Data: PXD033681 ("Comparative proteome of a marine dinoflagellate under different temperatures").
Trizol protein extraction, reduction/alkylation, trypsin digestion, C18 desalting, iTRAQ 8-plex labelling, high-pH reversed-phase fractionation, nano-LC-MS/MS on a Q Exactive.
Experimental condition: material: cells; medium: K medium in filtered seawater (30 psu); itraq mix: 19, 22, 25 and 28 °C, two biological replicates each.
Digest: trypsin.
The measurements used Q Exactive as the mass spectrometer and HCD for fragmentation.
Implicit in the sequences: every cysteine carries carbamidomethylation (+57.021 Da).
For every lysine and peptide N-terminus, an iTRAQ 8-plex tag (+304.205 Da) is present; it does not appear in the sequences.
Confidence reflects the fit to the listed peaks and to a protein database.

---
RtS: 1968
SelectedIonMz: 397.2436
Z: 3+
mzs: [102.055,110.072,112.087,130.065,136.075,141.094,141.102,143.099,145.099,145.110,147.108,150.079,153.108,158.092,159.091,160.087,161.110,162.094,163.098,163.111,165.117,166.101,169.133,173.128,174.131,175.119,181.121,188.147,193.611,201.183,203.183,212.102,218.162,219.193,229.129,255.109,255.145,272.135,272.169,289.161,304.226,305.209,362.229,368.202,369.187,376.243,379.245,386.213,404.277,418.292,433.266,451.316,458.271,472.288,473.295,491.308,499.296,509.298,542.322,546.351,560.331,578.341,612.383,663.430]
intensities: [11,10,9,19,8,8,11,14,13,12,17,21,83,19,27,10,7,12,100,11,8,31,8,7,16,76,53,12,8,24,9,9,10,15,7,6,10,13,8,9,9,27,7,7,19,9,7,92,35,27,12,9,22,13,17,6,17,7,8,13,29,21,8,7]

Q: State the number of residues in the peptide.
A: Peptide length = 8 residues.

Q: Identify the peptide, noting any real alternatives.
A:
1) VSSLIPNR (prob. 99%)

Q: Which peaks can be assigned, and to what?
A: 112.087 [Imm-R-NH3]; 158.092 [y1-NH3]; 175.119 [y1]; 193.611 [y3 2+]; 272.135 [y2-NH3]; 289.161 [y2]; 305.209 [intact tag]; 368.202 [y3-H2O]; 369.187 [y3-NH3]; 386.213 [y3]; 404.277 [b1]; 473.295 [b2-H2O]; 491.308 [b2]; 499.296 [y4]; 560.331 [b3-H2O]; 578.341 [b3]; 612.383 [y5]

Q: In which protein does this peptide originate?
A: Protein translocase subunit SecA (PCOR1329_LOCUS45000, A0ABN9U4H7, Prorocentrum cordatum), residues 1253 to 1260.